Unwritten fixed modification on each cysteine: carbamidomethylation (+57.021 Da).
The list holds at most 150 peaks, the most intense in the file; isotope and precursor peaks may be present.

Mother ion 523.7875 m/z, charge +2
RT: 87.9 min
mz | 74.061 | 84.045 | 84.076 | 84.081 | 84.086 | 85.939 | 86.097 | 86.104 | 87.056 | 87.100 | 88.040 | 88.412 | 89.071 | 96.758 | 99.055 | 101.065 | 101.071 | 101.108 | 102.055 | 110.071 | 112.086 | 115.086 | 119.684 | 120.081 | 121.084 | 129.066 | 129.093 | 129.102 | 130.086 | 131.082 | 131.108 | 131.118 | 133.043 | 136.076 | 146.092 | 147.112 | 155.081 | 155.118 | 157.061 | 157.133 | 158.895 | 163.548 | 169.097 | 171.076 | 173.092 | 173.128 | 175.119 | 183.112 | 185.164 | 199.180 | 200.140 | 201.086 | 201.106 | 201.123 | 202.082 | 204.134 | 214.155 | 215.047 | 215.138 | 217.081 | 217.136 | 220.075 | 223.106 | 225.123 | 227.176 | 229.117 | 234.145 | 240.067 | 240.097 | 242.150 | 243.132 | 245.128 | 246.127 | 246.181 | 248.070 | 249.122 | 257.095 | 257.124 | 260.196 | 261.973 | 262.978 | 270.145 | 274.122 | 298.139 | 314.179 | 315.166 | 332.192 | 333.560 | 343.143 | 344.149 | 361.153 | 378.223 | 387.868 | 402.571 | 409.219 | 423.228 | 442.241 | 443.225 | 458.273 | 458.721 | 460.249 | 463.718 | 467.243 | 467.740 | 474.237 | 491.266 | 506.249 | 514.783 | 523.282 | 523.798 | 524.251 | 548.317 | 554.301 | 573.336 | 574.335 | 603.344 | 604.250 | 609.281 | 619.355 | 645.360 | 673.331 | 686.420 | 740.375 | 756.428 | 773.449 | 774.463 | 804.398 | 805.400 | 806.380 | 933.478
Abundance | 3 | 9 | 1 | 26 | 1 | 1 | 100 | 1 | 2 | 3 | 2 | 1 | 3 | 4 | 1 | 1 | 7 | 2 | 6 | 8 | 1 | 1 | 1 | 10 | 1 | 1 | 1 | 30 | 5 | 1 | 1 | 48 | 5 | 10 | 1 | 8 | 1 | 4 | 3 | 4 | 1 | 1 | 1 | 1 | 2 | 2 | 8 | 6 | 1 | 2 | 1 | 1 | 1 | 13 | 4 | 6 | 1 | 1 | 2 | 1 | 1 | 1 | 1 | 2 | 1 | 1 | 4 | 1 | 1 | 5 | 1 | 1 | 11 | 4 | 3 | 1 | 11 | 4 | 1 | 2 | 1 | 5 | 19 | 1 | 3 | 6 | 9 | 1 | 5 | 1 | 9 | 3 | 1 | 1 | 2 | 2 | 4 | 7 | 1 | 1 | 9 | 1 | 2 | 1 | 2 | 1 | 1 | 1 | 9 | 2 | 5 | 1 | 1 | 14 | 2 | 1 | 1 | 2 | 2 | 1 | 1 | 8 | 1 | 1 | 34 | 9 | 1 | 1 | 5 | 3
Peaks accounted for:
| m/z | ion |
|---|---|
| 84.05 | Q-NH3 immonium |
| 84.08 | K-NH3 immonium |
| 86.10 | L/I immonium |
| 87.10 | L/I immonium 13C |
| 101.07 | Q immonium |
| 101.11 | K immonium |
| 129.10 | y1-H2O+ |
| 130.09 | y1-NH3+ |
| 133.04 | C(cam) immonium |
| 147.11 | y1+ |
| 173.13 | internal SL-CO |
| 183.11 | internal SL-H2O |
| 199.18 | internal LI-CO |
| 201.12 | internal SL |
| 204.13 | y2+ |
| 214.16 | internal IQ-CO |
| 220.08 | internal CS-CO |
| 227.18 | internal LI |
| 242.15 | internal IQ |
| 246.13 | a2+ |
| 248.07 | internal CS |
| 257.12 | internal QQ |
| 274.12 | b2+ |
| 314.18 | y3-H2O+ |
| 315.17 | y3-NH3+ |
| 332.19 | y3+ |
| 343.14 | b3-H2O+ |
| 344.15 | b3-H2O+ 13C |
| 361.15 | b3+ |
| 378.22 | y7-H2O++ |
| 442.24 | y4-H2O+ |
| 443.23 | y4-NH3+ |
| 460.25 | y4+ |
| 467.24 | y8++ |
| 474.24 | b4+ |
| 514.78 | precursor-H2O++ |
| 573.34 | y5+ |
| 574.34 | y5+ 13C |
| 686.42 | y6+ |
| 756.43 | y7-NH3+ |
| 773.45 | y7+ |
| 933.48 | y8+ |
Peptide matches: {"LCSLIQQGK": 0.99}
PTMs: only the fixed ones
Calculated monoisotopic mass: 1045.5590 Da
Error: +1.4 ppm
Share of listed intensity explained: 61%
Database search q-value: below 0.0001
Measured neutral mass: 1045.560 Da

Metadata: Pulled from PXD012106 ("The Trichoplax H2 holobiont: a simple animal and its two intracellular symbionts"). In terms of species, the sample is from Trichoplax sp. H2. Sample conditions: material: whole animals. The digestion used trypsin. Instrument = Q Exactive; fragmentation = HCD.